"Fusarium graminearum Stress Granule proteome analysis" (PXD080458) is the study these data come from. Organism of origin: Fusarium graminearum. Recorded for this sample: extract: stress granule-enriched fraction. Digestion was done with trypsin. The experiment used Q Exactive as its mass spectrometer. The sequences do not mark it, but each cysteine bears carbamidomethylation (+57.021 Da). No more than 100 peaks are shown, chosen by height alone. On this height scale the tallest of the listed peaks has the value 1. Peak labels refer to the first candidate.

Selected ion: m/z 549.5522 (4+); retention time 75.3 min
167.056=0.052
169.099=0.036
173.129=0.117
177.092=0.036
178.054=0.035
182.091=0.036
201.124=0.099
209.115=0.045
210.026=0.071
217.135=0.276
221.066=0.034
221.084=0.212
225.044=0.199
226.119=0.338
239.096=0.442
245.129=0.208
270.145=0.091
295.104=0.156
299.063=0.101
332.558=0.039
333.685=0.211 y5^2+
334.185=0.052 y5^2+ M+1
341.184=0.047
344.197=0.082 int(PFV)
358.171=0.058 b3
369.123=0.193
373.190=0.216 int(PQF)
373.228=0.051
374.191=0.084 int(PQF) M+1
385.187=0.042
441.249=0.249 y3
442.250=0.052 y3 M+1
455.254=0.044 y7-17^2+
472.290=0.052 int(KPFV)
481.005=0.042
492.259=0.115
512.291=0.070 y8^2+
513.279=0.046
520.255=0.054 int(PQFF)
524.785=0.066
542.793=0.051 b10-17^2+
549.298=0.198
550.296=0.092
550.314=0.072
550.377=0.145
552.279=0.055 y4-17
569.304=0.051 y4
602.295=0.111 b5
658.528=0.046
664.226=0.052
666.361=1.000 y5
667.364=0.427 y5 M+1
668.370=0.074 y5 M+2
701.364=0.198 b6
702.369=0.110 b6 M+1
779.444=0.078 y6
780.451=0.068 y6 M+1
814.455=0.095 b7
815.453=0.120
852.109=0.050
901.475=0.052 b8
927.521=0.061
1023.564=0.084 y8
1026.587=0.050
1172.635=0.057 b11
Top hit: DNKPFVLSLSAPFIPQFFK
Chance of being right: 0.99
PTMs: none; Chemical formula: C108H159N23O26; Calculated mass: 2194.1827 Da; Precursor error: -1.4 ppm; Intensity explained: 48%; Protein match: adenosine kinase (FUG_LOCUS245057, A0A4U9ETQ3); Protein positions: 267-285; Taxon: Gibberella zeae; Observed mass: 2194.180 Da; Stretches of unproven order: D1-K3, P4-F5, L9-A11, P12-F13, F17-K19